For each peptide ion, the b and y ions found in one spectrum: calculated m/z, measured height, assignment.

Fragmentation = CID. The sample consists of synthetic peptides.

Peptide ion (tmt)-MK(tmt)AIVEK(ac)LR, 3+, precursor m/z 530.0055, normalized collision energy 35
175.119; 10 <y1> | 229.658; 1 <y3 2+> | 288.203; 2 <y2> | 359.738; 22 <b2 2+> | 361.211; 8 <b1> |
395.257; 45 <b3 2+> | 451.799; 59 <b4 2+> | 458.309; 25 <y3> | 501.333; 39 <b5 2+> | 565.854; 52 <b6 2+> |
587.351; 12 <y4> | 614.403; 22 <y8 2+> | 650.907; 100 <b7 2+> | 686.420; 38 <y5> | 707.449; 23 <b8 2+> |
718.469; 18 <b2> | 789.506; 2 <b3> | 799.504; 11 <y6> | 870.541; 12 <y7> | 902.590; 3 <b4> |
1001.658; 2 <b5> | 1130.701; 2 <b6>

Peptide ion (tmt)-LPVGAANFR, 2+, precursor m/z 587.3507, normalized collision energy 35
175.119; 2 <y1> | 343.254; 37 <b1> | 416.227; 1 <y8 2+> | 440.307; 1 <b2> | 507.267; 1 <y4> |
539.375; 4 <b3> | 578.305; 3 <y5> | 596.397; 3 <b4> | 635.326; 5 <y6> | 667.434; 6 <b5> |
734.394; 2 <y7> | 738.471; 4 <b6> | 831.447; 100 <y8> | 852.514; 6 <b7> | 999.582; 3 <b8>

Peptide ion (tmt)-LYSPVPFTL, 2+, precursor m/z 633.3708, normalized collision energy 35
233.150; 3 <y2> | 477.271; 80 <y4> | 506.318; 1 <b2> | 593.350; 3 <b3> | 673.392; 2 <y6> |
789.471; 100 <b5> | 1033.592; 5 <b7>

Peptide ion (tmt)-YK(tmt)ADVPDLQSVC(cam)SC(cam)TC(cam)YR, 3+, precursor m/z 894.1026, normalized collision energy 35
375.749; 7 <b2 2+> | 468.781; 100 <b4 2+> | 503.681; 1 <y7 2+> | 518.316; 18 <b5 2+> | 553.215; 3 <y8 2+> |
566.842; 1 <b6 2+> | 599.261; 3 <y4> | 624.355; 51 <b7 2+> | 680.897; 13 <b8 2+> | 744.927; 32 <b9 2+> |
759.291; 6 <y5> | 774.816; 3 <y12 2+> | 788.443; 15 <b10 2+> | 821.529; 4 <b3> | 823.342; 15 <y13 2+> |
837.977; 9 <b11 2+> | 846.323; 13 <y6> | 872.876; 56 <y14 2+> | 917.992; 6 <b12 2+> | 936.555; 9 <b4> |
961.508; 4 <b13 2+> | 1006.354; 28 <y7> | 1035.624; 16 <b5> | 1041.524; 1 <b14 2+> | 1105.422; 12 <y8> |
1144.537; 1 <y17 2+> | 1172.063; 3 <b16 2+> | 1192.454; 21 <y9> | 1247.704; 1 <b7> | 1253.594; 6 <b17 2+> |
1320.513; 9 <y10> | 1360.788; 4 <b8> | 1433.597; 16 <y11> | 1488.846; 1 <b9> | 1645.677; 9 <y13> |
1744.745; 16 <y14>

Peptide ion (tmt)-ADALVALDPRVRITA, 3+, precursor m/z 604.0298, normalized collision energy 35
406.759; 100 <y7 2+> | 416.234; 1 <b2> | 487.271; 2 <b3> | 559.356; 3 <y5> | 699.424; 3 <b5> |
770.461; 2 <b6> | 883.545; 1 <b7> | 998.572; 27 <b8>

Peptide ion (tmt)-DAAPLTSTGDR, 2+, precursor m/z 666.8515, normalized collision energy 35
345.197; 51 <b1> | 347.167; 2 <y3> | 416.234; 52 <b2> | 448.215; 4 <y4> | 459.238; 16 <y9 2+> |
487.271; 91 <b3> | 535.247; 7 <y5> | 584.324; 7 <b4> | 636.295; 18 <y6> | 697.408; 27 <b5> |
749.379; 4 <y7> | 798.456; 23 <b6> | 846.432; 100 <y8> | 885.488; 10 <b7> | 917.469; 36 <y9> |
986.536; 7 <b8> | 988.506; 63 <y10> | 1043.557; 4 <b9> | 1158.584; 58 <b10>

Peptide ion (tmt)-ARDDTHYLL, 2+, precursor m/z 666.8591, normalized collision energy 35
301.207; 2 <b1> | 344.185; 4 <b4 2+> | 394.709; 1 <b5 2+> | 457.308; 2 <b2> | 463.238; 30 <b6 2+> |
516.759; 2 <y8 2+> | 545.308; 100 <y4> | 572.335; 23 <b3> | 601.312; 79 <b8 2+> | 646.356; 12 <y5> |
687.362; 27 <b4> | 761.383; 6 <y6> | 788.410; 2 <b5> | 925.469; 8 <b6> | 1088.532; 1 <b7>